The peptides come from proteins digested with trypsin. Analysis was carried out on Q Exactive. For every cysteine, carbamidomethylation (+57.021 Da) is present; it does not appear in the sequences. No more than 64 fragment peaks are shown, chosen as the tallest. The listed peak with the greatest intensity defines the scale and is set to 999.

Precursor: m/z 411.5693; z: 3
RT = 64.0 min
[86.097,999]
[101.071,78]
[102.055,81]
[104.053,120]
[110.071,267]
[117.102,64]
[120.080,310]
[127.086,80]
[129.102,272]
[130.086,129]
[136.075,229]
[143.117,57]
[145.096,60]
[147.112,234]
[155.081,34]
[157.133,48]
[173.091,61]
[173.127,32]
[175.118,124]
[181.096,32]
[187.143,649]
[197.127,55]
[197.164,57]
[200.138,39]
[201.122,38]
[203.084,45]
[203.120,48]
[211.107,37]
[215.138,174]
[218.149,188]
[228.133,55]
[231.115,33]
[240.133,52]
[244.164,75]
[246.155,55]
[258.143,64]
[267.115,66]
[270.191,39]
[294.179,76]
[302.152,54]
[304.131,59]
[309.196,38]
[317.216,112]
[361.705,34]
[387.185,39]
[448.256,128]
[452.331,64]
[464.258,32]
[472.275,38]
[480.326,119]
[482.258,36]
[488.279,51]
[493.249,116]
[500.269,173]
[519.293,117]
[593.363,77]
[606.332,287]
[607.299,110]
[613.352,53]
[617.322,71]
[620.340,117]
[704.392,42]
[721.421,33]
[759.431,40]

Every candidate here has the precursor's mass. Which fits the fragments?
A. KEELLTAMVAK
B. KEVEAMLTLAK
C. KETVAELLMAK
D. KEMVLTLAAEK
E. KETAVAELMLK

A fits best.

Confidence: very high
Labelled peaks:
- imm L/I, 86.097
- imm E, 102.055
- imm M, 104.053
- y1-H2O, 129.102
- y1-NH3, 130.086
- y1, 147.112
- y2-H2O, 200.138
- y2-NH3, 201.122
- y2, 218.149
- b2-H2O, 240.133
- b2, 258.143
- internal AMV, 302.152
- internal TAM, 304.131
- y3, 317.216
- b3, 387.185
- y4, 448.256
- a4, 472.275
- b4-H2O, 482.258
- y9++, 488.279
- b4, 500.269
- y5, 519.293
- b5, 613.352
- y6, 620.340